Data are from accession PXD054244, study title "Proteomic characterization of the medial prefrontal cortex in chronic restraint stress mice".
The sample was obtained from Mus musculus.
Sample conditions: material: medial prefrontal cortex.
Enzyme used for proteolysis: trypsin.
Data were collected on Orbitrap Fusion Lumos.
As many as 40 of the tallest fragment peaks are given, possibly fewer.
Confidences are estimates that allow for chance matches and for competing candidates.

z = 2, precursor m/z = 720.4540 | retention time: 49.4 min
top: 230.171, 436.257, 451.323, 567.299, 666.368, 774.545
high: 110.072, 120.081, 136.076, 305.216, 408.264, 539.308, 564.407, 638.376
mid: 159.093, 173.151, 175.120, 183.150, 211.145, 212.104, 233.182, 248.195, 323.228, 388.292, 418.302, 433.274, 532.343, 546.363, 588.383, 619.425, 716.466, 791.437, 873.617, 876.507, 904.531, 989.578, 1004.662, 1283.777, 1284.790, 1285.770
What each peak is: y1 451.323, y2 564.407, y4 774.545, y5 873.617, y6 1004.662, b1 436.257, b2 567.299, b3 666.368, b5 876.507, a1 408.264, a2 539.308, a3 638.376, int PL-28 183.150, int PL 211.145, intact tag 305.216
Hits:
#1 [+304.2071]-MMVPLLK[+304.2071], probability 0.98
Mods: a TMTpro tag on the N-terminus and a TMTpro tag on K7; Elemental formula: C54[13C]14H120N10[15N]4O14S2; Mass error: +2.3 ppm; Explained intensity: 65%; Bond coverage: 5 of 6; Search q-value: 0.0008; Neutral mass: 1438.893 Da